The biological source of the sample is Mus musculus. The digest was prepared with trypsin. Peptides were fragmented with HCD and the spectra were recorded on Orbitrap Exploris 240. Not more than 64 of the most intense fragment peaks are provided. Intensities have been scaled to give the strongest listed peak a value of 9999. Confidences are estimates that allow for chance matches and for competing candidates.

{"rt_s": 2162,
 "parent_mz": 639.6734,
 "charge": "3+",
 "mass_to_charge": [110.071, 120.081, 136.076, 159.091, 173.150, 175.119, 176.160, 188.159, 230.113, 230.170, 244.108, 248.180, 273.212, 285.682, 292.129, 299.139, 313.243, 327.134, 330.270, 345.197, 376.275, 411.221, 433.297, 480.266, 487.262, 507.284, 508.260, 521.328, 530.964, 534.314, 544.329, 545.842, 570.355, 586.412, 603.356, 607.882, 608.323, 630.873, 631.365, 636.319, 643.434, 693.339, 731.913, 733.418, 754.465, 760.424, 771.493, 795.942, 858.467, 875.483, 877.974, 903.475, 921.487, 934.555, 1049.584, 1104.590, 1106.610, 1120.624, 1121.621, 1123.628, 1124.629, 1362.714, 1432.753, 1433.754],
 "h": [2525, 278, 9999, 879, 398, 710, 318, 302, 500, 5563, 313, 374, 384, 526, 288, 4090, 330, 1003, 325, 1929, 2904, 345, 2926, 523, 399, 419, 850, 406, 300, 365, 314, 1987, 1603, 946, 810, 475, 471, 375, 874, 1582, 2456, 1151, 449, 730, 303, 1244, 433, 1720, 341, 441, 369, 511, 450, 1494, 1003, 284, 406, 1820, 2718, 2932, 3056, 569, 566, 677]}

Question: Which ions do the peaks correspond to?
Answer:
ion	m/z
immonium H	110.071
immonium Y	136.076
immonium W	159.091
cleaved tag	230.170
internal GW	244.108
y3 2+	285.682
internal YAG	292.129
a2	299.139
b2	327.134
y1	376.275
y2	433.297
y9 3+	507.284
internal K[+229.1629]Y	521.328
y10 3+	530.964
internal ADK[+229.1629]	544.329
y5 2+	545.842
y3	570.355
y6 2+	603.356
y8 2+	731.913
y4	733.418
y9 2+	760.424
y10 2+	795.942

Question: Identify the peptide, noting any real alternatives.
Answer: YYAGWADK[+229.1629]YHGK[+229.1629] (very high)